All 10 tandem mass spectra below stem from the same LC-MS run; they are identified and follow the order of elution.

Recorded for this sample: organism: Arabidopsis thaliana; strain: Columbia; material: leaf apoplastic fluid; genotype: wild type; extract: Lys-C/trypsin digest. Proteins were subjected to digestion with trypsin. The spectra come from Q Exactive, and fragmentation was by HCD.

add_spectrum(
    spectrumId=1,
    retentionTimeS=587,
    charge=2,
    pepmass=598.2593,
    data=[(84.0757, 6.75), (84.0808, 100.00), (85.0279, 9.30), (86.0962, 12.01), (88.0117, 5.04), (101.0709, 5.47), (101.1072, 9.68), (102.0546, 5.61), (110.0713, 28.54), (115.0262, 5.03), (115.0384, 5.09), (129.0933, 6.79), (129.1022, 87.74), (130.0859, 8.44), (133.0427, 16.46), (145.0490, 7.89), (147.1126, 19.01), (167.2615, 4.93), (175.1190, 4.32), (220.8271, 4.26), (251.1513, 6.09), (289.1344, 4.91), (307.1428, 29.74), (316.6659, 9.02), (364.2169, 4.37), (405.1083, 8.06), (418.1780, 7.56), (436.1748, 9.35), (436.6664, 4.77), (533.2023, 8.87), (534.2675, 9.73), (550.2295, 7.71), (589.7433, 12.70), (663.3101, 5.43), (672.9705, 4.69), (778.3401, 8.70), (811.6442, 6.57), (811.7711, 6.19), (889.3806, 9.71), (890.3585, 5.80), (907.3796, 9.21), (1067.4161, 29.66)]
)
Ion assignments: 84.0808 = imm(K-NH3), 86.0962 = imm(L/I), 101.1072 = a1, 102.0546 = imm(E), 129.1022 = y1-H2O, 130.0859 = y1-NH3, 133.0427 = imm(C(cam)), 147.1126 = y1, 289.1344 = b2, 307.1428 = y2, 405.1083 = internal C(+57.02)ED, 418.1780 = b3, 533.2023 = b4, 550.2295 = y4, 589.7433 = prec-NH3++, 663.3101 = y5, 778.3401 = y6, 889.3806 = b7, 890.3585 = y7-NH3, 907.3796 = y7, 1067.4161 = y8
Shortlist:
  KC(+57.02)EDINEC(+57.02)K - 99%
Molecular formula: C46H78N14O19S2 | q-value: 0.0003

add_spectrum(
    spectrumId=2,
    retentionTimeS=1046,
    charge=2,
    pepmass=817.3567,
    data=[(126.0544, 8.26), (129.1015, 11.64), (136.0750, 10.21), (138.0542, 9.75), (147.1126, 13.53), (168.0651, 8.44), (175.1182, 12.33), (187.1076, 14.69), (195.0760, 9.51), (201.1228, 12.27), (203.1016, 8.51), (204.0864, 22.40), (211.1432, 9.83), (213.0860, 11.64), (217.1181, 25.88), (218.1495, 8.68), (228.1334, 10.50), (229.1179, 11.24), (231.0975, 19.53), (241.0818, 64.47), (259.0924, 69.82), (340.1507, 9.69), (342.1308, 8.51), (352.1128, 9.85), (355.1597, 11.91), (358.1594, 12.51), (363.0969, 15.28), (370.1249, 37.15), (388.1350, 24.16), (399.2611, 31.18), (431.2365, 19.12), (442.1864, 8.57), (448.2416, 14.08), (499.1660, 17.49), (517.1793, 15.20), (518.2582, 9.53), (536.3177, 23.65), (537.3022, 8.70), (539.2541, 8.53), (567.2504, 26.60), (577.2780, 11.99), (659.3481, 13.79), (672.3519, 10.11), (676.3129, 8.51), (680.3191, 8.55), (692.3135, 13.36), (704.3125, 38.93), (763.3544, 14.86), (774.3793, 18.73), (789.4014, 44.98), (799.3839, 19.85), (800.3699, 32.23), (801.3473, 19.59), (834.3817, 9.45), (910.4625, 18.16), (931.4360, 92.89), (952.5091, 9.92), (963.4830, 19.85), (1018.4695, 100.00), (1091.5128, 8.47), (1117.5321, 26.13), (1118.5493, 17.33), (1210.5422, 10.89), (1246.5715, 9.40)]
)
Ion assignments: 129.1015 = y1-H2O, 147.1126 = y1, 187.1076 = internal VS, 201.1228 = y2-NH3, 218.1495 = y2, 229.1179 = internal EV, 231.0975 = a2, 241.0818 = b2-H2O, 259.0924 = b2, 340.1507 = internal EEV-H2O, 355.1597 = internal PAAD, 358.1594 = internal EEV, 370.1249 = b3-H2O, 388.1350 = b3, 448.2416 = y4, 499.1660 = b4-H2O, 517.1793 = b4, 577.2780 = y5, 692.3135 = y6, 763.3544 = y7, 834.3817 = y8, 931.4360 = y9, 1018.4695 = y10, 1117.5321 = y11, 1246.5715 = y12
Shortlist:
  EEEEVSPAADETEAK - 99%
Molecular formula: C66H104N16O32 | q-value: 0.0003

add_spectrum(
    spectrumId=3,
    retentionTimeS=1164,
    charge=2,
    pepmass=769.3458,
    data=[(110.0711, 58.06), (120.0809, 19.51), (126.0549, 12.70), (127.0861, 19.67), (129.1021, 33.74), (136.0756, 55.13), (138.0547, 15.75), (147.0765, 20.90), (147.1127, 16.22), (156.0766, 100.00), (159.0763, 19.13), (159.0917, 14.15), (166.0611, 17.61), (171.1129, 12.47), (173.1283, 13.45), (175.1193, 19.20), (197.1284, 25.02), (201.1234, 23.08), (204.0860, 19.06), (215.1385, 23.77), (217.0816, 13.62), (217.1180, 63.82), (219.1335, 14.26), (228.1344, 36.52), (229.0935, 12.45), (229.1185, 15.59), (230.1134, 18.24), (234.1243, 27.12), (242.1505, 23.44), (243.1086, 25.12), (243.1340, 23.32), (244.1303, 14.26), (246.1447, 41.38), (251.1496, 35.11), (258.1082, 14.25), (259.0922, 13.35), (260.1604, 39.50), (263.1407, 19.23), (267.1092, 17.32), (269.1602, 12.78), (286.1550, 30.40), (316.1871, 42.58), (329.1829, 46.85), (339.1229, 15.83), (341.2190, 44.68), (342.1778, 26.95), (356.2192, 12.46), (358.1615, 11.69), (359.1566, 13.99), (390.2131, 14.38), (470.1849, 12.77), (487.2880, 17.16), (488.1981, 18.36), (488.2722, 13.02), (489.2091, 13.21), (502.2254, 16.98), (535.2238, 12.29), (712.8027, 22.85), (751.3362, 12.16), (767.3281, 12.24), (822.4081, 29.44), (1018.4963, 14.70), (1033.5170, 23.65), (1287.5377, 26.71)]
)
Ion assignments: 110.0711 = imm(H), 129.1021 = y1-H2O, 147.1127 = y1, 159.0917 = imm(W), 251.1496 = b2, 390.2131 = y3, 712.8027 = y12++, 1287.5377 = y11
Shortlist:
  IHGC(+57.02)ELHEGDWGK - 90%
Molecular formula: C66H96N20O21S | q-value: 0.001

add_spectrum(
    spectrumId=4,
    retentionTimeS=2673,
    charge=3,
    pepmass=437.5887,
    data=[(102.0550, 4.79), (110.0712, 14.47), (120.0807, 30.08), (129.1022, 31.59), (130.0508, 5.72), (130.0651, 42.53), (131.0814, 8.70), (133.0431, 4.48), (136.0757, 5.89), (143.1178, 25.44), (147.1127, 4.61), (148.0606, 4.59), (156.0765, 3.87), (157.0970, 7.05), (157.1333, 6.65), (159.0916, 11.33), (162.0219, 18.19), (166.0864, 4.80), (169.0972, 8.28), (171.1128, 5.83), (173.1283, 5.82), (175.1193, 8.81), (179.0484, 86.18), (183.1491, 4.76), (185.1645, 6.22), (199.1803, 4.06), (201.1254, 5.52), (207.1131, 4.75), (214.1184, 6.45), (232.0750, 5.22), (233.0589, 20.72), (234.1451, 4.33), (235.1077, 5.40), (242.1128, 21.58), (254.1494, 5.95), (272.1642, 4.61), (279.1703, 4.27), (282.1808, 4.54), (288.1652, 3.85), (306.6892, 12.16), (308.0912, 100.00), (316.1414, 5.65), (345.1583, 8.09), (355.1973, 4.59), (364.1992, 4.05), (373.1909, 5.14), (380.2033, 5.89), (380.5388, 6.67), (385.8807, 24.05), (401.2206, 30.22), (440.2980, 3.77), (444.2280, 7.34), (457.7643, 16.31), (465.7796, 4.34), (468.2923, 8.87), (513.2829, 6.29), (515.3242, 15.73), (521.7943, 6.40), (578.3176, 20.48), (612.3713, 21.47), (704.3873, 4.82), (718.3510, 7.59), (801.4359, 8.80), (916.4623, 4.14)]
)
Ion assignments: 129.1022 = y1-H2O, 133.0431 = imm(C(cam)), 147.1127 = y1, 185.1645 = a2, 201.1254 = y4-NH3++, 234.1451 = y2, 306.6892 = y6++, 373.1909 = b3, 444.2280 = b4, 515.3242 = y5, 612.3713 = y6
Shortlist:
  VIC(+57.02)AIAAPPALSK - 90%
Molecular formula: C59H103N15O16S | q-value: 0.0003

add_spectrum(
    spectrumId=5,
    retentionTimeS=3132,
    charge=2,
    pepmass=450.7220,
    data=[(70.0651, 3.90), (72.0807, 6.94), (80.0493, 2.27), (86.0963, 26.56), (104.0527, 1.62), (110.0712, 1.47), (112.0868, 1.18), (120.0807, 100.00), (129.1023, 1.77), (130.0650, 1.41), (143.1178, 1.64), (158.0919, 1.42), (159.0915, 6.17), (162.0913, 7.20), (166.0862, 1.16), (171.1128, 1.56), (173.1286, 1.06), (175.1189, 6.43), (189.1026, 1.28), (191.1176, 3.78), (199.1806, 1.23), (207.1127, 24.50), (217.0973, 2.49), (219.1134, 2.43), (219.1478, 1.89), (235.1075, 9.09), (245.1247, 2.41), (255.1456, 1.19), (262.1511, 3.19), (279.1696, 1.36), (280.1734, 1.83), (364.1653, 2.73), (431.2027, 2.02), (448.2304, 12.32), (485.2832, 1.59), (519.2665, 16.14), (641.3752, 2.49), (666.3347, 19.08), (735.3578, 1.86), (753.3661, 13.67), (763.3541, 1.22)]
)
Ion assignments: 112.0868 = imm(R-NH3), 120.0807 = imm(F), 158.0919 = y1-NH3, 159.0915 = imm(W), 175.1189 = y1, 191.1176 = internal FA-CO, 207.1127 = a2, 217.0973 = b2-H2O, 219.1134 = internal FA, 235.1075 = b2, 245.1247 = y2-NH3, 262.1511 = y2, 364.1653 = b3-H2O, 431.2027 = y3-NH3, 448.2304 = y3, 519.2665 = y4, 666.3347 = y5, 735.3578 = y6-H2O, 753.3661 = y6
Shortlist:
  FSFAWSR - 99%
Molecular formula: C44H57N11O10 | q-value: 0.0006

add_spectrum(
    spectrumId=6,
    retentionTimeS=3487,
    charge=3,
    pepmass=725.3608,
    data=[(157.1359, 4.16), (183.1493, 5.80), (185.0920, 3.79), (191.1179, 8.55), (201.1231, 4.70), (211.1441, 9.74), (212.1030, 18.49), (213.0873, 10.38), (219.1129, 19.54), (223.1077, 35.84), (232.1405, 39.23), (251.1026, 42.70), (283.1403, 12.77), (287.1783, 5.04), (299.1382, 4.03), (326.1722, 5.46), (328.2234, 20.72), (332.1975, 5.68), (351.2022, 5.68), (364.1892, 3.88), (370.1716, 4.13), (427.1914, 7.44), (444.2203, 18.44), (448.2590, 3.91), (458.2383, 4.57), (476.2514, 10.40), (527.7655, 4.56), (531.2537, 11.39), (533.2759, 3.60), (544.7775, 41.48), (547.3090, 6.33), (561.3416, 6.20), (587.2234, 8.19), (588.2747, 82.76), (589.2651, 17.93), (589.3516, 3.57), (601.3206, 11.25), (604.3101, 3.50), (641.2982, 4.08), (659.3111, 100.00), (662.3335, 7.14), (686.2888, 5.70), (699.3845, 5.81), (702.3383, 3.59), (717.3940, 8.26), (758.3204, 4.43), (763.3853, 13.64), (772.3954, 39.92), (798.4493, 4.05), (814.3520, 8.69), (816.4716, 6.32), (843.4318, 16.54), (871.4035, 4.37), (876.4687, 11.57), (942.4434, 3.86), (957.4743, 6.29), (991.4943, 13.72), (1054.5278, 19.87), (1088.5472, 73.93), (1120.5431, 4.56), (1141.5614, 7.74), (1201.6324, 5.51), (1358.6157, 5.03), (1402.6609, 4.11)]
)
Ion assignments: 185.0920 = internal SP, 191.1179 = a2, 201.1231 = internal LS, 212.1030 = internal PN, 213.0873 = internal PD, 219.1129 = b2, 232.1405 = y2, 283.1403 = internal PNA, 332.1975 = b3, 370.1716 = internal SPNA, 427.1914 = y4-NH3, 444.2203 = y4, 448.2590 = a5, 458.2383 = b5-H2O, 476.2514 = b5, 527.7655 = y11++, 531.2537 = y5, 588.2747 = y6, 641.2982 = y7-H2O, 659.3111 = y7, 699.3845 = b8-H2O, 717.3940 = b8, 772.3954 = y8, 798.4493 = b9-H2O, 843.4318 = y9, 957.4743 = y10, 1054.5278 = y11, 1120.5431 = b12, 1141.5614 = y12, 1358.6157 = y14
Shortlist:
  FALSGIGAVGC(+57.02)SPNALAGSPDGR - 99%
Molecular formula: C92H148N28O31S | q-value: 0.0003

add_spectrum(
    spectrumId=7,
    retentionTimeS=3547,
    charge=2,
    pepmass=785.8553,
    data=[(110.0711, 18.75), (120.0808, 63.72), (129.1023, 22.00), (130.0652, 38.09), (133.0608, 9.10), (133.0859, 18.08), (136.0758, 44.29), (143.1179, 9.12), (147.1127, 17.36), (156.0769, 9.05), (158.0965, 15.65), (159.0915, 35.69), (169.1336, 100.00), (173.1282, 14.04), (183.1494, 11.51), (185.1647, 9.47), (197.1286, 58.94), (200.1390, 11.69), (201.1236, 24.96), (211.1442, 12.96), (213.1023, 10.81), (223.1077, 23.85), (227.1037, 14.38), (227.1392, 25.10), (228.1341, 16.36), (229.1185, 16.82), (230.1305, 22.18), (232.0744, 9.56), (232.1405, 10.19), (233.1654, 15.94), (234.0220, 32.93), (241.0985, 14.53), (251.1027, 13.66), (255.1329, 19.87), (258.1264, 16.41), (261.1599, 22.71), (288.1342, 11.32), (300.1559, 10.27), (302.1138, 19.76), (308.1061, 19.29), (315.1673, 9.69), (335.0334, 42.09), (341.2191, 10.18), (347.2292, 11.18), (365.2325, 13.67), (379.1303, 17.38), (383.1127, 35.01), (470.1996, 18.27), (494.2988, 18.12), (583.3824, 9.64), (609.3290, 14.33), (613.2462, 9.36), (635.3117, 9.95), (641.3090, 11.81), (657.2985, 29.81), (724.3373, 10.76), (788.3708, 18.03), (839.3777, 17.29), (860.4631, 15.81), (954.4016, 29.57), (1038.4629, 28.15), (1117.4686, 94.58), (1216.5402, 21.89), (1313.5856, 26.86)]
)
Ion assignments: 120.0808 = imm(F), 129.1023 = y1-H2O, 136.0758 = imm(Y), 147.1127 = y1, 159.0915 = imm(W), 230.1305 = a2, 258.1264 = b2, 347.2292 = y3, 494.2988 = y4, 609.3290 = y5, 657.2985 = y11++, 839.3777 = y7, 954.4016 = y8, 1117.4686 = y9, 1216.5402 = y10, 1313.5856 = y11
Shortlist:
  WAPVYDDDDFSLK - 99%
Molecular formula: C73H99N15O24 | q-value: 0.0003

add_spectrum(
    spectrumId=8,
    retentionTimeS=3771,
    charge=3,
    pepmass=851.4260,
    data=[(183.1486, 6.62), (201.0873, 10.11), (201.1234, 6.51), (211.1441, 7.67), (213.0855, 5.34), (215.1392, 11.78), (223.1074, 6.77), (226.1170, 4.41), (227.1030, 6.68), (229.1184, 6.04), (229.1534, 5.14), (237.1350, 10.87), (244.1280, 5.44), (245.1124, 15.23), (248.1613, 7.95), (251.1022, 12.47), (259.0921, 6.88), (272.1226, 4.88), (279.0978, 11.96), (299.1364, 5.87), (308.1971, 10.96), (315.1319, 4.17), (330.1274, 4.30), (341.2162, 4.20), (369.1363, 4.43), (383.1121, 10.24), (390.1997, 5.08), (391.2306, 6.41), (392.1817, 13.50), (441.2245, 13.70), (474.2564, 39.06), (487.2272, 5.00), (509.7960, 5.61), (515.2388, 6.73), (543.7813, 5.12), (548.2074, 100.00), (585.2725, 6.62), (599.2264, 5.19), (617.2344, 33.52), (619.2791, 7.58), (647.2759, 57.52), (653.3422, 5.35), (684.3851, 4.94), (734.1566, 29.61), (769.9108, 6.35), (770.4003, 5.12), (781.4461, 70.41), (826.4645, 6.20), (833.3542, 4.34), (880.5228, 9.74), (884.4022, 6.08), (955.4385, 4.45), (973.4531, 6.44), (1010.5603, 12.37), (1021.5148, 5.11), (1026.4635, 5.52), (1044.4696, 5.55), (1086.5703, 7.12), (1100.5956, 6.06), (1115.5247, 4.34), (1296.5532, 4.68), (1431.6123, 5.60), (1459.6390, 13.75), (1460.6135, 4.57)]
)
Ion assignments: 229.1184 = y4-NH3++, 248.1613 = y2, 259.0921 = b2, 272.1226 = internal AAE, 308.1971 = internal PPI, 330.1274 = internal EAE, 369.1363 = b3-H2O, 391.2306 = y7++, 474.2564 = y4, 599.2264 = b5-H2O, 617.2344 = b5, 684.3851 = y6, 781.4461 = y7, 880.5228 = y8, 884.4022 = b8-H2O, 955.4385 = b9-H2O, 973.4531 = b9, 1026.4635 = b10-H2O, 1044.4696 = b10, 1115.5247 = b11
Shortlist:
  EEQTETLAAAAEAEEVVPPIPETK - 90%
Molecular formula: C110H178N26O43 | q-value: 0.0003

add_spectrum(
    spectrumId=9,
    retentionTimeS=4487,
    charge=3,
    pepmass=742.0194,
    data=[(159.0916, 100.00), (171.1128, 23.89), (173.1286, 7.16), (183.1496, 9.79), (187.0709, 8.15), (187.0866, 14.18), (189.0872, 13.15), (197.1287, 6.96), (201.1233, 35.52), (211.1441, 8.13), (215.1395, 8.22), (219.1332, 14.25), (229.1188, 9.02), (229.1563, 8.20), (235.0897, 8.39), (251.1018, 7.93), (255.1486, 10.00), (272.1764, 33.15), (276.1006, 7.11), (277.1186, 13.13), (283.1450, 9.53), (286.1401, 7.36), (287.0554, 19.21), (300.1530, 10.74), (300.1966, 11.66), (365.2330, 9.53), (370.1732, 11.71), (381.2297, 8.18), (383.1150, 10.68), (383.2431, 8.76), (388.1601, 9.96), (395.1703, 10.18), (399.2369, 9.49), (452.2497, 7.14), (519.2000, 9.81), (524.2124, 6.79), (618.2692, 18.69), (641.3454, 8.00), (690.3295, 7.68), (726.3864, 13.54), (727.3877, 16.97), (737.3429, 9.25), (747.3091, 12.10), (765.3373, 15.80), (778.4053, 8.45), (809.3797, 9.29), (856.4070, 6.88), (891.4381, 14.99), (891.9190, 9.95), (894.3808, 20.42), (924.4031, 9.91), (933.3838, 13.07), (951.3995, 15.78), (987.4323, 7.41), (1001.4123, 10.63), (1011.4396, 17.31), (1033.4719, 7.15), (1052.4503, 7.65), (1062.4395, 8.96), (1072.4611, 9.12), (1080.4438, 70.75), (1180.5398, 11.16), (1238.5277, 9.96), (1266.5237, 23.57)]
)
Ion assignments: 201.1233 = a2, 229.1188 = b2, 286.1401 = b3, 452.2497 = y4, 809.3797 = y8, 856.4070 = b8, 924.4031 = y9, 1011.4396 = y10
Shortlist:
  DLGINDEVMLLSDGNGEFTGK - 90%
Molecular formula: C94H150N24O36S | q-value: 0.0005 | Source protein: Peroxiredoxin-2E, chloroplastic (PRXIIE, Q949U7) | Location: 161-181

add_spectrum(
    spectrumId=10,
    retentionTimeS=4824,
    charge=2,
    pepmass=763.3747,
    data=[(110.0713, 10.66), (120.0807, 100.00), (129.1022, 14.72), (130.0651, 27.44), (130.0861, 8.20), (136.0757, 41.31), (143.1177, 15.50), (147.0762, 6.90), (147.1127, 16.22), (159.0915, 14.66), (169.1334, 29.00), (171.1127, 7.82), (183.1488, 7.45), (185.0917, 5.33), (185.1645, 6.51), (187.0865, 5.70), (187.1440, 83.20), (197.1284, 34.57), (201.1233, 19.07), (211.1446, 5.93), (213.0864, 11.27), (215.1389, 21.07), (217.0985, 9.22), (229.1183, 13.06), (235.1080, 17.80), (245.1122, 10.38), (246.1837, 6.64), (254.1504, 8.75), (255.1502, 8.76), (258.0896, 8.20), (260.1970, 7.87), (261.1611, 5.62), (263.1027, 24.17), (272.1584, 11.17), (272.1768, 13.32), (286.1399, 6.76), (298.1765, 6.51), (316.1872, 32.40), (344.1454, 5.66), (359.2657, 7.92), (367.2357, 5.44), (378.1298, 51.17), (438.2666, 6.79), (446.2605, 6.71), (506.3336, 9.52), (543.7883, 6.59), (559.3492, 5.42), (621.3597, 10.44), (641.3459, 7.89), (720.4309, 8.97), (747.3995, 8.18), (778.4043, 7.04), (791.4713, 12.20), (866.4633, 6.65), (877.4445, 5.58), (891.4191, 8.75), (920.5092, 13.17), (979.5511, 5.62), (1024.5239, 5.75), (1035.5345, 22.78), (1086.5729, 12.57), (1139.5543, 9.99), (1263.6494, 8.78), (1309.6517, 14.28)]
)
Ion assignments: 120.0807 = imm(F), 129.1022 = y1-H2O, 130.0861 = y1-NH3, 147.1127 = y1, 235.1080 = a2, 246.1837 = y2, 263.1027 = b2, 286.1399 = internal AVD, 344.1454 = internal DDL, 359.2657 = y3, 378.1298 = b3, 506.3336 = y4, 621.3597 = y5, 720.4309 = y6, 791.4713 = y7, 920.5092 = y8, 1035.5345 = y9, 1263.6494 = y11
Shortlist:
  FDDLDEAVDFLVK - 99%
Molecular formula: C70H104N14O24 | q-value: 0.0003